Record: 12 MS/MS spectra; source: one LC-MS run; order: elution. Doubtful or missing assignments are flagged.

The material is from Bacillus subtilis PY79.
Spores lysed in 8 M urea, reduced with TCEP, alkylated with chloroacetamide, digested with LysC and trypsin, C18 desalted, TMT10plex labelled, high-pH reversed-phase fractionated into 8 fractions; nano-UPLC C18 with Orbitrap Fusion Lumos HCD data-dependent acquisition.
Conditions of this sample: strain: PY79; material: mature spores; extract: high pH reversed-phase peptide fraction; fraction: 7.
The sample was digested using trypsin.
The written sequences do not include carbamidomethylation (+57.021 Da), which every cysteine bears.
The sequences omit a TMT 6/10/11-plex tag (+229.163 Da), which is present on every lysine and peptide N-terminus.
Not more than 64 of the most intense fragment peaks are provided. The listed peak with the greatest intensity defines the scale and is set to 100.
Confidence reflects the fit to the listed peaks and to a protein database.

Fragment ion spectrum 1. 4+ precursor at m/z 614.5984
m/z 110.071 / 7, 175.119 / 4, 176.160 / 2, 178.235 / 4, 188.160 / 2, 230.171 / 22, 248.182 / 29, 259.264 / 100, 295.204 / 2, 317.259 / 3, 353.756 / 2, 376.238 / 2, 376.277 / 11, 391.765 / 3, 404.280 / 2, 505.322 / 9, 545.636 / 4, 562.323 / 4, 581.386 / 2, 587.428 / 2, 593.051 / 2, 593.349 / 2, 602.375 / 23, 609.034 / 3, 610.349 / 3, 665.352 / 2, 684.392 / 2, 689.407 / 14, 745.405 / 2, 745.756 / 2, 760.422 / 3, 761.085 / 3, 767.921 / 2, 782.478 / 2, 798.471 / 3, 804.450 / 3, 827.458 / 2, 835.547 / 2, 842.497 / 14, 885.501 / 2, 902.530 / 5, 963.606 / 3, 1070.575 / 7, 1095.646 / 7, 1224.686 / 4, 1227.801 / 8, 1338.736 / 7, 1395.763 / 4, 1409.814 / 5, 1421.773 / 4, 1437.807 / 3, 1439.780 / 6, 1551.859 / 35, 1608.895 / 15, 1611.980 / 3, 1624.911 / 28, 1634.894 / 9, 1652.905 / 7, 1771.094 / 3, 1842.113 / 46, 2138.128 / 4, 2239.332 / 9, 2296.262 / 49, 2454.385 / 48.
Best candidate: no confident match

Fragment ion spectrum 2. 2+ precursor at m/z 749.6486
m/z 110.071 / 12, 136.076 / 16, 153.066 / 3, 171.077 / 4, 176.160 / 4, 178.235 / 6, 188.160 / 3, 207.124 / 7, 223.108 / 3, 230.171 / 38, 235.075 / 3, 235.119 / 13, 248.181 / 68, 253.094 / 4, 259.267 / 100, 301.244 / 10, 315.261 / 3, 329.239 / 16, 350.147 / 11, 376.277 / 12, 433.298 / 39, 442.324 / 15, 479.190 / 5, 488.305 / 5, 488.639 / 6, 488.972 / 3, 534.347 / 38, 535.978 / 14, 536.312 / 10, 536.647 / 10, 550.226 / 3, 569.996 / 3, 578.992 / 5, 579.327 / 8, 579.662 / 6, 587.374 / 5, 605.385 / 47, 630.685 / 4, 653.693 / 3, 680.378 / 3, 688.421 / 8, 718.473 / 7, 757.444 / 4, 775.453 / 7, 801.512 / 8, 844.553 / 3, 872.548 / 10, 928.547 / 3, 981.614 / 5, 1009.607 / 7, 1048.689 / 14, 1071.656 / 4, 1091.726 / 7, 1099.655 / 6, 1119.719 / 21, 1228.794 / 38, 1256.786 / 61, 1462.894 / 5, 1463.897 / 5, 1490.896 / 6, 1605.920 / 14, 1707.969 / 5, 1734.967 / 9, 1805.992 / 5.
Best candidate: none found

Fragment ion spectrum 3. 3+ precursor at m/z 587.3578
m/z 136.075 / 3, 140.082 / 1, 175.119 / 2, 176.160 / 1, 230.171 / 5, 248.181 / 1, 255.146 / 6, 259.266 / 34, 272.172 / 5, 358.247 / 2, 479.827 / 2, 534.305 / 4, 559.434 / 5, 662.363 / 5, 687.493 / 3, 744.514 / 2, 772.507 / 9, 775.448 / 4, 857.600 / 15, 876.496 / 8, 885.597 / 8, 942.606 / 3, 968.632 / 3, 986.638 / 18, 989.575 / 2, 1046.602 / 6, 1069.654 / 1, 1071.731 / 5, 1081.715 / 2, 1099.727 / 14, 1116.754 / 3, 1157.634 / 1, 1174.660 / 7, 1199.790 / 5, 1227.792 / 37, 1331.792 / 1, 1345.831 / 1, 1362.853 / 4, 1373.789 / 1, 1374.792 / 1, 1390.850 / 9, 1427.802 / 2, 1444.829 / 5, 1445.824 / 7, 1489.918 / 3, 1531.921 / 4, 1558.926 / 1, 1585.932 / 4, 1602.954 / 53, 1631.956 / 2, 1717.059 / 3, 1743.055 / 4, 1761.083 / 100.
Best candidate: no reliable match

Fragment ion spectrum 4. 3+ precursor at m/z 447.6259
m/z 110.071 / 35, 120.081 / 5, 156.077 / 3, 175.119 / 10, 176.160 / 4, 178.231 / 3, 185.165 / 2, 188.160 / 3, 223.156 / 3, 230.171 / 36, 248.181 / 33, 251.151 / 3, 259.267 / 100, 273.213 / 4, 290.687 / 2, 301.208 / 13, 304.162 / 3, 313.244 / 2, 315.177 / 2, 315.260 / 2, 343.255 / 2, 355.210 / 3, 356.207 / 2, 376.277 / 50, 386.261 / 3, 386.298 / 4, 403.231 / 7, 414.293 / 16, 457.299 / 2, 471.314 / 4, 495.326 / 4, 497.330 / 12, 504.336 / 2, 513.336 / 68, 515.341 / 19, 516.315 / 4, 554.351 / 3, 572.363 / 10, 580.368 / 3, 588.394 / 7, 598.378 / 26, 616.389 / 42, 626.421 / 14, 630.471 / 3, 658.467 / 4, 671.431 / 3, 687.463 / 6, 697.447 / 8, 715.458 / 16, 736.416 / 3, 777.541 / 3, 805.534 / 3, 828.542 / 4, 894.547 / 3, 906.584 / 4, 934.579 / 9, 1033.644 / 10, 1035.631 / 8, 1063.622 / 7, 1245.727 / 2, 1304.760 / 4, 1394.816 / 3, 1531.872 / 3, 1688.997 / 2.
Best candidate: not identified

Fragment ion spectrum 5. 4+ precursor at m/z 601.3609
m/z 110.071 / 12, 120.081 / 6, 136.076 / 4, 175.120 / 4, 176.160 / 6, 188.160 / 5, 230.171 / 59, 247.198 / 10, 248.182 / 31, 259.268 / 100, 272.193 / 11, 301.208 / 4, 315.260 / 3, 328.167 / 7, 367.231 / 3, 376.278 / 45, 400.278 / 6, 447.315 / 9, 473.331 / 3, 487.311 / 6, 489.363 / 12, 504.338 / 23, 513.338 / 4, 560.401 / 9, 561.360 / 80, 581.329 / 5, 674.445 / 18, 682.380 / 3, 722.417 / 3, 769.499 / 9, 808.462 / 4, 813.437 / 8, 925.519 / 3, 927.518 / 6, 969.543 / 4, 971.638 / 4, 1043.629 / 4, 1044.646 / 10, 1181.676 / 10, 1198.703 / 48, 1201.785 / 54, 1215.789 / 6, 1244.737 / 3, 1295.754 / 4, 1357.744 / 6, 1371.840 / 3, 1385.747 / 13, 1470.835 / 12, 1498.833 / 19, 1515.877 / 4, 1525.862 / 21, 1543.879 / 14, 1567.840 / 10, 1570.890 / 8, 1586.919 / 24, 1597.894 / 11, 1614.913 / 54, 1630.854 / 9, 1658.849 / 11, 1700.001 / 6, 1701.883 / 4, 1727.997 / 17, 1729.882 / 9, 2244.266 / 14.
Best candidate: unknown

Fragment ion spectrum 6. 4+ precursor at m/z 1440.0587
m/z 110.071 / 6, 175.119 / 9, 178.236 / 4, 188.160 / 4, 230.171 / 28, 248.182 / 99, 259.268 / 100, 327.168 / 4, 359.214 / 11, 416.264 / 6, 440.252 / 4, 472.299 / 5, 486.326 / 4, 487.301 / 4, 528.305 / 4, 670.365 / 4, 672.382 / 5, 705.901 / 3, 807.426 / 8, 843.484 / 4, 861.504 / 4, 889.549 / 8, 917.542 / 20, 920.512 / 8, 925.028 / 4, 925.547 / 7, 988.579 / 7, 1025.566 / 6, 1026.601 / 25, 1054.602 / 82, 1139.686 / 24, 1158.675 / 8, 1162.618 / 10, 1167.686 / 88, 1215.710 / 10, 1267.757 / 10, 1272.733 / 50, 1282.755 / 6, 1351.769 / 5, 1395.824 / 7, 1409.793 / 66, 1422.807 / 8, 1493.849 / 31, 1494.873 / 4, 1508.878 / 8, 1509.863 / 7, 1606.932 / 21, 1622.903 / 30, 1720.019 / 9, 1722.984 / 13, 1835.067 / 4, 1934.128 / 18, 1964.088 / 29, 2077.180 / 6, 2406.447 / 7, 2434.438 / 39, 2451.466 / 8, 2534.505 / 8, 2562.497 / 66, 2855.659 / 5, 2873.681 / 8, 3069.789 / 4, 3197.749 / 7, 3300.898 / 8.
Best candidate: no reliable match

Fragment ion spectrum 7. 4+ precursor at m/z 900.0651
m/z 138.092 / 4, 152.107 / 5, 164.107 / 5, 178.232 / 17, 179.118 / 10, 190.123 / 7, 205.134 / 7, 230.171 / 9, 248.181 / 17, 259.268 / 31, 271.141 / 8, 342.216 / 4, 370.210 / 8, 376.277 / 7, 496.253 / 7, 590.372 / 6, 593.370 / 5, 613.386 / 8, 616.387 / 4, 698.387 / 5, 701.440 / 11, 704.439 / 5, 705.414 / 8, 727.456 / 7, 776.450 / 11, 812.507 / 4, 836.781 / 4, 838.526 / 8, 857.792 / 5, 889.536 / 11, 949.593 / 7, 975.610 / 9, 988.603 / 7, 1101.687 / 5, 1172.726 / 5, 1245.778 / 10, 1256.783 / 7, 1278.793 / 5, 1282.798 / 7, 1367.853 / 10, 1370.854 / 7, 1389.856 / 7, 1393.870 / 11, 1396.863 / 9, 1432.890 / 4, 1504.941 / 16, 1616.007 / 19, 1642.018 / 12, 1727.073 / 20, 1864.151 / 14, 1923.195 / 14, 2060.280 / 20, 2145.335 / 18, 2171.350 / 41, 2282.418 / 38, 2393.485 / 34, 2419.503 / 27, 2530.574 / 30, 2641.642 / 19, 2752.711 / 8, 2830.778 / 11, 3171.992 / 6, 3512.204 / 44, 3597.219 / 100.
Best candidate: not identified

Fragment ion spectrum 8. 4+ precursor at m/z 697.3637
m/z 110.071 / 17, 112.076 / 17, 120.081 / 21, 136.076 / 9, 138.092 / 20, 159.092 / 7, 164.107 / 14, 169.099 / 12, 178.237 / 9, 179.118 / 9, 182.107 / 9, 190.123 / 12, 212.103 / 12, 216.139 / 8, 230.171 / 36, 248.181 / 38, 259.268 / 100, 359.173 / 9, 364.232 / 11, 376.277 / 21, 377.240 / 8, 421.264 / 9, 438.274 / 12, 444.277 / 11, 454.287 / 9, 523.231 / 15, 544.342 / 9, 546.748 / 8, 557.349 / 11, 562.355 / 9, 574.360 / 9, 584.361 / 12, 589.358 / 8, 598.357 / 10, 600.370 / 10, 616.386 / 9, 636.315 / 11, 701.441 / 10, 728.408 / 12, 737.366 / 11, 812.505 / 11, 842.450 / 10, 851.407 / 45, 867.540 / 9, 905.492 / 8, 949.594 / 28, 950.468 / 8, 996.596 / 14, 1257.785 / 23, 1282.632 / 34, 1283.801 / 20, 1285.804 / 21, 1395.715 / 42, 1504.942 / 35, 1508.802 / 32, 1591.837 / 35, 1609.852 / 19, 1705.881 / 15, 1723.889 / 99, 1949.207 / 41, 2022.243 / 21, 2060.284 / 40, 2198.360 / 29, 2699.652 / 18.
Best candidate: FTEFERNELITNLVNTLSTCR - confident, 99%
Modifications: only the fixed ones
Source protein: Catalase X (katX, P94377)
Taxon: Bacillus subtilis
Order taken from the database: T2-E8, S18-R21
Labelled peaks: y4 (523.23), y5 +L (636.32), y6 +T (737.37), y7 +N (851.41), y8 +V (950.47), b1 +F (377.24), b8 (1282.63), b9 +L (1395.72), b10 +I (1508.80), b11 +T (1609.85), b12 +N (1723.89), b11-H2O (1591.84), b12-H2O (1705.88), immonium F (120.08), tag ion (230.17)

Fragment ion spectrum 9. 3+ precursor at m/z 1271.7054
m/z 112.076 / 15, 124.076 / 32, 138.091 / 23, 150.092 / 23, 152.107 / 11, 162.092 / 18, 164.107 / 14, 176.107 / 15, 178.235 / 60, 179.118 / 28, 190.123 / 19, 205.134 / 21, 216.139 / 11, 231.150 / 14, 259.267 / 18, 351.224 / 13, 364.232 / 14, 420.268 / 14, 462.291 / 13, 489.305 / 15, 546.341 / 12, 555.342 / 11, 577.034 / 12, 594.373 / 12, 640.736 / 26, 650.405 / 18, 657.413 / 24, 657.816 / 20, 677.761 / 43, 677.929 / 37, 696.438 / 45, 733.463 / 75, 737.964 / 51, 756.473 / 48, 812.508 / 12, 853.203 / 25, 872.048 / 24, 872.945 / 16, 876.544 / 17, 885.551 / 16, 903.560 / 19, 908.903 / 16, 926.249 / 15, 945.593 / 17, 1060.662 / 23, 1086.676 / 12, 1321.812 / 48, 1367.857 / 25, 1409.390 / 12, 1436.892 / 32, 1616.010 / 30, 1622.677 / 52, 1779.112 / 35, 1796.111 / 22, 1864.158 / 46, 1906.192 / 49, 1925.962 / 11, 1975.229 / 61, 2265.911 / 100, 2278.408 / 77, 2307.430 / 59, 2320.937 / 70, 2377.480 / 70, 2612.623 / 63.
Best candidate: no peptide assigned

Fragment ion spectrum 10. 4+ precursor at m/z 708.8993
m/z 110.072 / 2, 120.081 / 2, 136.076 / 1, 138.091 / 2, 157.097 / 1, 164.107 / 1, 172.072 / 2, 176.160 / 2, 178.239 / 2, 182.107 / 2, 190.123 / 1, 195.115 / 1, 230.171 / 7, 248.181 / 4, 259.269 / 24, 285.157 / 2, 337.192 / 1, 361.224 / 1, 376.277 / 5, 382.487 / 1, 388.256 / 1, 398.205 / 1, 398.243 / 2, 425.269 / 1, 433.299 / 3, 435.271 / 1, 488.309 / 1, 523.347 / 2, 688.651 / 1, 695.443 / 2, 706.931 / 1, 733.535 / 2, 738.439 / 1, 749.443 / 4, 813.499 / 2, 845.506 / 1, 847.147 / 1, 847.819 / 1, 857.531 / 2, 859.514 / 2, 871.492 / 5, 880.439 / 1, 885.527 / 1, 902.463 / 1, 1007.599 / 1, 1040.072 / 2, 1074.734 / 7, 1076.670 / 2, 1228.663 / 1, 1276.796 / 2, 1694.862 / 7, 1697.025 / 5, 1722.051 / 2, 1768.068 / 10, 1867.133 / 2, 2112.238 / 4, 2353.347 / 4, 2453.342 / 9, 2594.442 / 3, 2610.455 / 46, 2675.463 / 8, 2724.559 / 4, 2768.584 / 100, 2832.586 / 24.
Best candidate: unknown

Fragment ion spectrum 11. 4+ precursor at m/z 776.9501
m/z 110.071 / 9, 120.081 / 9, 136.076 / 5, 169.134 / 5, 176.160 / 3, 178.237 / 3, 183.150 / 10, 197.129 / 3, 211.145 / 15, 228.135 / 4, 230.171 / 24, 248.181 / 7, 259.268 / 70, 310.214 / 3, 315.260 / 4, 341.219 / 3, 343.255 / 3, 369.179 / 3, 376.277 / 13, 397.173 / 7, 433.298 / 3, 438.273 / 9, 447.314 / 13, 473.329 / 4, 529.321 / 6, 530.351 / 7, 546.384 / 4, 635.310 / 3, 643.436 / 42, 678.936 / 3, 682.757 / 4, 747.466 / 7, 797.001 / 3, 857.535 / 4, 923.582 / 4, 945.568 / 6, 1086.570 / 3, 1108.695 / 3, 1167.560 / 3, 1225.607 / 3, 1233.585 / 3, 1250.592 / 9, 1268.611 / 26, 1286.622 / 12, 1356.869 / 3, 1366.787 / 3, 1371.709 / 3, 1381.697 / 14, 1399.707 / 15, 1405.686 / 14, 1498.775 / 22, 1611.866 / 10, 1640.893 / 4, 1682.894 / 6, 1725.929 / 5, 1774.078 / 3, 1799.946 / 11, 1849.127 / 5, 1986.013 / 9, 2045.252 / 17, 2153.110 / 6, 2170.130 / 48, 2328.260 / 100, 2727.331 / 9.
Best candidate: no peptide assigned

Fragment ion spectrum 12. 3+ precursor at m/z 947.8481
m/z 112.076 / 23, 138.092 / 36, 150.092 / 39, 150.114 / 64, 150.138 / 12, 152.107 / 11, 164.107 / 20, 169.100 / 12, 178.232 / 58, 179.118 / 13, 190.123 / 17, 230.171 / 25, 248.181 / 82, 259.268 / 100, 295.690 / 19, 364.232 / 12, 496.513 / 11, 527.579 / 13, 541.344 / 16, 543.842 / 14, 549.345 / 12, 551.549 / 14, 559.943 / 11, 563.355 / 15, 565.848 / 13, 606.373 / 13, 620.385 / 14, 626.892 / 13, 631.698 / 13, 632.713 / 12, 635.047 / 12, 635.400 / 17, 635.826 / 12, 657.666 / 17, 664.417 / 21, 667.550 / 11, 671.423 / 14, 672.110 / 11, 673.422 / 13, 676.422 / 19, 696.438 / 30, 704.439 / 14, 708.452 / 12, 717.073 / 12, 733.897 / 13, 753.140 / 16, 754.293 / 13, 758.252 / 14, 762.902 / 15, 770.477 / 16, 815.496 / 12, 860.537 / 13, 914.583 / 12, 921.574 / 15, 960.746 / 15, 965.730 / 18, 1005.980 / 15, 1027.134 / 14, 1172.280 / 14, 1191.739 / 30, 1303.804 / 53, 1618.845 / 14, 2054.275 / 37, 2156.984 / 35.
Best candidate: not identified